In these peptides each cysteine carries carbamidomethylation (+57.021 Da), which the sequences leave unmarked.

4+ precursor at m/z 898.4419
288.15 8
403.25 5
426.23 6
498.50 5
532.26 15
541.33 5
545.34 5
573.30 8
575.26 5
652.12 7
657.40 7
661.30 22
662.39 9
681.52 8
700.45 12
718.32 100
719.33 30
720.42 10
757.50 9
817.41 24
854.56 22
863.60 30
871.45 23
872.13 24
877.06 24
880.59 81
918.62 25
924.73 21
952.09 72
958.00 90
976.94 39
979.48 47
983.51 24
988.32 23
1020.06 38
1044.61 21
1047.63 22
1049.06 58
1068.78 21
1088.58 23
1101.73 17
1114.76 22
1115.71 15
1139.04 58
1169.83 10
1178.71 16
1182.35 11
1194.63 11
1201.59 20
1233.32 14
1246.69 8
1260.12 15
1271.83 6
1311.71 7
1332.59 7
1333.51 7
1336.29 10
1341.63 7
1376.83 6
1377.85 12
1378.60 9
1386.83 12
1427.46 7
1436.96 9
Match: MFFLIDKVNAFNQDITALM[Oxidation]QGEETVGEEDIR picked at isotope +1
P(correct): 0.60
Alternatives: M[Oxidation]FFLIDKVNAFNQDITALMQGEETVGEEDIR picked at isotope +1 (prob. 0.25)
The doubt is over which residue is modified.
Protein match: Interferon-induced GTP-binding protein Mx1 (MX1, P20591)
Taxon: Homo sapiens
Observed mass: 3589.738 Da (M+1 peak)
Fragment annotation (best match):
  288.15 y2
  403.25 y3
  426.23 b3
  532.26 y4
  661.30 y5
  662.39 y5 13C
  681.52 y12^2
  718.32 y6
  719.33 y6 13C
  817.41 y7
  1047.63 y9
  1436.96 b25^2

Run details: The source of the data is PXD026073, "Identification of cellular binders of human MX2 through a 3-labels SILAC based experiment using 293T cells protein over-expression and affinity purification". The sample under study is from Homo sapiens. Enzyme used for proteolysis: trypsin. MS instrument: LTQ Orbitrap Velos. Expect fragment mass errors of up to 0.5 m/z.